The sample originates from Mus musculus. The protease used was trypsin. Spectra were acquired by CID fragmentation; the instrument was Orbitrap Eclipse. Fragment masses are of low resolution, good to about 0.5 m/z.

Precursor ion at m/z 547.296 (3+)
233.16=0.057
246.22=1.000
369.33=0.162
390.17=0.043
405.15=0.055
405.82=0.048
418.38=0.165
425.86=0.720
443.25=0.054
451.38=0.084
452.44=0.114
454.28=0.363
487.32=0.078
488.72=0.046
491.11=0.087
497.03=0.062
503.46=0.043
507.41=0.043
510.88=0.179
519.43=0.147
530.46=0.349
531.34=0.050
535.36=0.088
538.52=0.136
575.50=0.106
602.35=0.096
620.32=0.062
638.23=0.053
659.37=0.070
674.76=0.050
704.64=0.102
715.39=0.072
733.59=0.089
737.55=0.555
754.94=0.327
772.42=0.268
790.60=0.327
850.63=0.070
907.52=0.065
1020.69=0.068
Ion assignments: 233.16 = y2; 491.11 = y4; 620.32 = y5; 733.59 = y6; 790.60 = y7; 452.44 = b1; 737.55 = b4; 369.33 = b4^2; 850.63 = b5; 425.86 = b5^2; 907.52 = b6; 454.28 = b6^2; 1020.69 = b7; 510.88 = b7^2; 575.50 = b8^2; 704.64 = b10^2; 754.94 = b11^2; 602.35 = y5-H2O; 715.39 = y6-H2O; 772.42 = y7-H2O
Assignment: (tmtpro)-FADVLGLEEETL [0.99]
Matched intensity: 59% | Backbone bonds with an ion: 8 of 11 | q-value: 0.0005 | Source protein: Ubiquitin carboxyl-terminal hydrolase isozyme L1 (Uchl1, Q9R0P9) | Species: Mus musculus | Measured neutral mass: 1638.866 Da